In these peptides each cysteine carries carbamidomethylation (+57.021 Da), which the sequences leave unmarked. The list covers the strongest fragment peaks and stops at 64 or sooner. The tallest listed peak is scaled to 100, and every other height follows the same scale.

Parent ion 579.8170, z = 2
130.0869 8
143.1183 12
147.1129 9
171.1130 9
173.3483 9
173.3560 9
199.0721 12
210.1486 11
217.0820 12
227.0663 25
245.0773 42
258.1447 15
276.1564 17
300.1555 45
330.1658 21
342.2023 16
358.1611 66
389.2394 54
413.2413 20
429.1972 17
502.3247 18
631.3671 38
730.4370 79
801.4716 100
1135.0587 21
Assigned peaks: 147.1129 is y1; 276.1564 is y2; 389.2394 is y3; 502.3247 is y4; 631.3671 is y5; 730.4370 is y6; 801.4716 is y7; 245.0773 is b2; 358.1611 is b3; 429.1972 is b4; 130.0869 is y1-NH3; 258.1447 is y2-H2O; 227.0663 is b2-H2O; 217.0820 is a2; 330.1658 is a3; 143.1183 is AV-CO internal; 171.1130 is AV internal; 300.1555 is AVE internal; 342.2023 is VEI internal; 413.2413 is ELAV internal
Peptide candidates:
1. [Formyl]-SELAVEILEK | 0.90
Modifications: formylation on the N-terminus; Formula: C51H87N11O19; Monoisotopic mass: 1157.6180 Da; Mass error: +1.3 ppm; Intensity explained: 91%; Bond coverage: 8 of 9; Protein match: Myomesin-1 (Myom1, Q62234); Location: 1230-1239; Organism: Mus musculus; Neutral mass: 1157.619 Da; Stretches of unproven order: S1-E2

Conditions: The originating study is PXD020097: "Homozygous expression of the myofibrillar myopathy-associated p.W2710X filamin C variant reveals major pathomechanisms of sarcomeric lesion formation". The sample originates from Mus musculus. For digestion, trypsin was used. Mass spectrometer used: Q Exactive.